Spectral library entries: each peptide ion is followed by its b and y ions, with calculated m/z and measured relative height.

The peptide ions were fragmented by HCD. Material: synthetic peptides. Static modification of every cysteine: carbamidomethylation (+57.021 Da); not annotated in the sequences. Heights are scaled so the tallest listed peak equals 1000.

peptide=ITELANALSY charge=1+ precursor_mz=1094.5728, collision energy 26
182.08, 5 = y1
215.14, 24 = b2
269.11, 16 = y2
344.18, 154 = b3
382.20, 42 = y3
453.23, 25 = y4
457.27, 119 = b4
528.30, 180 = b5
567.28, 88 = y5
638.31, 56 = y6
642.35, 219 = b6
713.38, 1000 = b7
751.40, 45 = y7
826.47, 414 = b8
880.44, 22 = y8
913.50, 157 = b9
981.49, 5 = y9

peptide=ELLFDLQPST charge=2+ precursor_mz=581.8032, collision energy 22
243.13, 1000 = b2
304.15, 527 = y3
356.22, 509 = b3
432.21, 101 = y4
503.29, 104 = b4
618.31, 153 = b5
660.32, 97 = y6
731.40, 164 = b6
807.39, 193 = y7
859.46, 414 = b7
920.47, 85 = y8
956.51, 36 = b8

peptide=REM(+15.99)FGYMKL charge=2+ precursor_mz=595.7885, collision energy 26
132.10, 26 = y1
260.20, 275 = y2
391.24, 48 = y3
400.67, 17 = b6^2
554.30, 26 = y4
637.28, 96 = b5
800.34, 374 = b6
931.38, 1000 = b7
1059.47, 34 = b8

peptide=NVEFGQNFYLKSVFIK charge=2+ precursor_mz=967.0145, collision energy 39
147.11, 378 = y1
214.12, 1000 = b2
260.20, 200 = y2
343.16, 505 = b3
407.27, 216 = y3
506.33, 74 = y4
572.84, 31 = y9^2
593.37, 178 = y5
721.46, 148 = y6
834.54, 105 = y7
997.61, 84 = y8
1258.72, 32 = y10

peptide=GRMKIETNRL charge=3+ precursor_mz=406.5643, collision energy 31
132.10, 63 = y1
214.13, 258 = b2
293.68, 292 = b5^2
345.17, 233 = b3
402.25, 199 = y3
473.27, 1000 = b4
503.29, 665 = y4
586.35, 57 = b5
632.34, 963 = y5
745.42, 154 = y6

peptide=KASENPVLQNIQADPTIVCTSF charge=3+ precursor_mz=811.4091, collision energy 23
166.09, 1000 = y1
253.12, 444 = y2
354.17, 159 = y3
514.20, 189 = y4
530.26, 143 = b5
541.29, 390 = b10^2
597.83, 391 = b11^2
613.27, 112 = y5
661.86, 65 = b12^2
697.38, 184 = b13^2
726.38, 224 = b7
754.89, 219 = b14^2
839.46, 214 = b8
853.94, 163 = b16^2
910.48, 246 = b17^2
924.45, 136 = y8
960.02, 217 = b18^2
967.52, 158 = b9
1081.56, 207 = b10
1194.65, 113 = b11